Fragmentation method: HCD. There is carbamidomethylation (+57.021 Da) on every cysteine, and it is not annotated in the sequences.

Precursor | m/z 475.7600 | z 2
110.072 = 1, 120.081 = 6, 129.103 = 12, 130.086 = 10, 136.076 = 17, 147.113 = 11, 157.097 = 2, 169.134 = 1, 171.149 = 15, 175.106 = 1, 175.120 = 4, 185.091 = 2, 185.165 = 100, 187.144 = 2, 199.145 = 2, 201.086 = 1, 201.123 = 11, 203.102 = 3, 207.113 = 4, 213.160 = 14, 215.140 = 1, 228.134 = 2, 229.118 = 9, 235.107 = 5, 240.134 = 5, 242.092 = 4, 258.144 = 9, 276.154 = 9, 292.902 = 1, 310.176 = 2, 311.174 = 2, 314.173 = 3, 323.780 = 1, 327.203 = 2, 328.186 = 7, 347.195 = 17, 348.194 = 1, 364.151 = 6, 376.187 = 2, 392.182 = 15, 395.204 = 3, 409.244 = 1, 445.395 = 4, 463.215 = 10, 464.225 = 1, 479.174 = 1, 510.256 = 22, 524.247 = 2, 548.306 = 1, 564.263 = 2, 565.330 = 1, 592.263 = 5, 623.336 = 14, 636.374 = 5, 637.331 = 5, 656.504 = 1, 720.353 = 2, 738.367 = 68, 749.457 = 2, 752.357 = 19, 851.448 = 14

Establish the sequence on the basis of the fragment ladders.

Precursor (2+) at m/z 475.7600: neutral mass 949.505 Da.

y-ion series, C-terminus onward, starting at 19.018 (water plus a proton):
y1 147.113: +128.095 = K
y2 276.154: +129.041 = E
y3 347.195: +71.041 = A
y4 510.256: +163.061 = Y
y5 623.336: +113.080 = L/I
y6 738.367: +115.031 = D
y7 851.448: +113.081 = L/I
Remaining mass between the last y ion and MH+: 99.06 = V

b series, reading in from the N-terminus, initial value a proton (1.007):
b2 213.160: +212.153 = a gap consistent with L/I + V
b3 328.186: +115.026 = D

VIDIYAEK matches; calculated mass 949.512 Da. These steps cannot tell L from I.

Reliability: 0.90
Identified fragments: 129.103 = y1-H2O; 130.086 = y1-NH3; 136.076 = immonium Y; 147.113 = y1; 185.165 = a2; 201.086 = int AE; 201.123 = int ID-CO; 207.113 = int YA-CO; 213.160 = b2; 229.118 = int ID; 235.107 = int YA; 258.144 = y2-H2O; 276.154 = y2; 310.176 = b3-H2O; 328.186 = b3; 347.195 = y3; 348.194 = int IYA; 364.151 = int YAE; 392.182 = int DIY; 463.215 = int DIYA; 510.256 = y4; 623.336 = y5; 720.353 = y6-H2O; 738.367 = y6; 851.448 = y7